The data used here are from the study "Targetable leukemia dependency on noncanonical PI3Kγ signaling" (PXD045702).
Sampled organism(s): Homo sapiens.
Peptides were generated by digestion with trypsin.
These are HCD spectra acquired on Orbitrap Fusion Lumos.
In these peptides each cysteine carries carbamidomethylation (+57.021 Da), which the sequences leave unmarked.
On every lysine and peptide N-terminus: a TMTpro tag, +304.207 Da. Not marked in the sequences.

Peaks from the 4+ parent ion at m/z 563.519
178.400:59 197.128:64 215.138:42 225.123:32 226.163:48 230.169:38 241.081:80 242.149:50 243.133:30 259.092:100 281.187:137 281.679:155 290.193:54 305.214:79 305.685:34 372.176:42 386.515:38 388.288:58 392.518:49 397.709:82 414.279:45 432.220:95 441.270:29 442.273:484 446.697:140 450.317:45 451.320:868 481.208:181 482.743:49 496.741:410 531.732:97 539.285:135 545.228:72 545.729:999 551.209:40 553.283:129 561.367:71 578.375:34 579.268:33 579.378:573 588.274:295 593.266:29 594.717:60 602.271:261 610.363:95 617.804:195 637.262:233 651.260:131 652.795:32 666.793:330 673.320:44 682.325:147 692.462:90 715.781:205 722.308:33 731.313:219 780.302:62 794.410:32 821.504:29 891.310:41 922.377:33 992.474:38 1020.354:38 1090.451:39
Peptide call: HPAS(ph)DS(ph)EIEELQK (very strong, 99%)
Modified residues: phosphorylation on S4 and phosphorylation on S6; Molecular formula: C78[13C]14H151N19[15N]4O37P2; Matched intensity: 67%; Backbone bonds with an ion: 9 of 12; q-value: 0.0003; Precursor neutral mass: 2250.047 Da; Stretches of unproven order: P2-A3, S4-D5, S6-E7
Peak assignments:
ion	m/z
internal EI-CO	215.138
internal EI-H2O	225.123
y1++	226.163
internal EE-H2O	241.081
internal LQ	242.149
internal EI	243.133
internal EE	259.092
y2-NH3++	281.679
y2++	290.193
intact tag	305.214
b3++	305.685
internal EIE	372.176
b5-H3PO4++	397.709
a1	414.279
b1	442.273
b5++	446.697
y1	451.320
b6-H3PO4++	481.208
b7-H3PO4++	545.729
y2-H2O	561.367
y2	579.378
b7++	594.717
b8-H3PO4++	602.271
b3	610.363
b8++	651.260
b9-H3PO4++	666.793
y3	692.462
b9++	715.781
b10-H3PO4++	731.313
b10++	780.302
b5-H3PO4	794.410
y4	821.504
b7-H3PO4	1090.451